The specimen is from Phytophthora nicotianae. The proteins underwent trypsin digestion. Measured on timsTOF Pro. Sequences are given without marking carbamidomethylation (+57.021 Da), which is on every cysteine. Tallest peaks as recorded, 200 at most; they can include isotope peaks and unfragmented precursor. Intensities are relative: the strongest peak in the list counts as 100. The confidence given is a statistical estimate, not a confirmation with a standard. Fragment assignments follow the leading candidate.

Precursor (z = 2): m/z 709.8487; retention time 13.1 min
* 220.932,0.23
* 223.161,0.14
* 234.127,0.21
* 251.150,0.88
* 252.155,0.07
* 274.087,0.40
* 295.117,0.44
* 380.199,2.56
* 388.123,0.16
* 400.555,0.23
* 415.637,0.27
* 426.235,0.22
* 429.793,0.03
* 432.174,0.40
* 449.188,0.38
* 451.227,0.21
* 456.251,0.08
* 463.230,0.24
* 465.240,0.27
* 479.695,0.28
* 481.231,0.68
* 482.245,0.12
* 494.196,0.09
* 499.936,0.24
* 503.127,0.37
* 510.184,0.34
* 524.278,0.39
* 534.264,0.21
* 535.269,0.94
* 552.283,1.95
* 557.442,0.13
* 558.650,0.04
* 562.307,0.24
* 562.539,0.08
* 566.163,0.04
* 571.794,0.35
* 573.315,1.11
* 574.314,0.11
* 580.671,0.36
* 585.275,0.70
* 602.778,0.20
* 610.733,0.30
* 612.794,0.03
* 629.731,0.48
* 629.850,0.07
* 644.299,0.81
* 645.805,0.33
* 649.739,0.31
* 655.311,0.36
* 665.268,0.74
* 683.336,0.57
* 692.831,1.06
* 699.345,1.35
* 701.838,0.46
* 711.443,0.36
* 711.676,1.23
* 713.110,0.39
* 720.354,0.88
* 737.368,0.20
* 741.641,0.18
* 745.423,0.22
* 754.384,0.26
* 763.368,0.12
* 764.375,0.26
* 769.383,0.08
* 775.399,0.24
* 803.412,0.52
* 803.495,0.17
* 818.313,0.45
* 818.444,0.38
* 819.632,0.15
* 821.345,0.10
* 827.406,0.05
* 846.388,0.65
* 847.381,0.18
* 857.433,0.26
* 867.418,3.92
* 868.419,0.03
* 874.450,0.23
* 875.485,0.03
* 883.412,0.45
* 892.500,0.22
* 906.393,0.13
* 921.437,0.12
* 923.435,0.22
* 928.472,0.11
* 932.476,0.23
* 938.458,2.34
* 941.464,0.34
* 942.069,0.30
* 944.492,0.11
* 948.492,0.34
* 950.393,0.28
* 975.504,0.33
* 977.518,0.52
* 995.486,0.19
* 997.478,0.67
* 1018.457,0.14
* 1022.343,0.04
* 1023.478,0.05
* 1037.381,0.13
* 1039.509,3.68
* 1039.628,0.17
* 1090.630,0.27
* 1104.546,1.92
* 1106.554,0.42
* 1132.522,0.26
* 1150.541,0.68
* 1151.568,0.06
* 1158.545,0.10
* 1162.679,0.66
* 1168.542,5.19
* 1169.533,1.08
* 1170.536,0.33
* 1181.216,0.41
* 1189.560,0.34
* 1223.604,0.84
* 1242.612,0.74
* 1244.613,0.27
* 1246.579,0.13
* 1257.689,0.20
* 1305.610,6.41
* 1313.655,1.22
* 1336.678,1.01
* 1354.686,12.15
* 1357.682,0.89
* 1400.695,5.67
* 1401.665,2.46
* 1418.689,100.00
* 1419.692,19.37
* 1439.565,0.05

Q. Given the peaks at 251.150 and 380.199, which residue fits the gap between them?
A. It works out to 129.049, which fits glutamate (E) (residue mass 129.043).

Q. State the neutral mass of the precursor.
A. By the relation M = (m/z − 1.00728) × 2, M is 1417.683 Da.

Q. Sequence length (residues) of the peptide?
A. Peptide length = 13 residues.

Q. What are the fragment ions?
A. 1418.689 precursor, 1419.692 precursor isotope, 1305.610 y12, 1168.542 y11, 867.418 y8, 1039.509 y10, 380.199 b3, 938.458 y9, 552.283 b5, 1104.546 y11-CH4SO, 699.345 b6, 573.315 y6, 251.150 b2, 720.354 y7, 644.299 y12-H2O 2+, 585.275 b11-H2O 2+, 1150.541 y11-H2O, 846.388 b7, 975.504 y10-CH4SO, 463.230 b4-H2O, 534.264 b5-H2O, 223.161 a2, 921.437 y9-NH3, 574.314 y6 isotope, 252.155 b2 isotope, 868.419 y8 isotope

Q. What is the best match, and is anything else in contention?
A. LHETAFM(ox)GNGLGR (99%)

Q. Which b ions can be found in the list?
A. b2, b3, b5, b6 and b7.

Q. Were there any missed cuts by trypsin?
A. Count: 0.

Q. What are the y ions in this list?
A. y6, y7, y8, y9, y10, y11 and y12.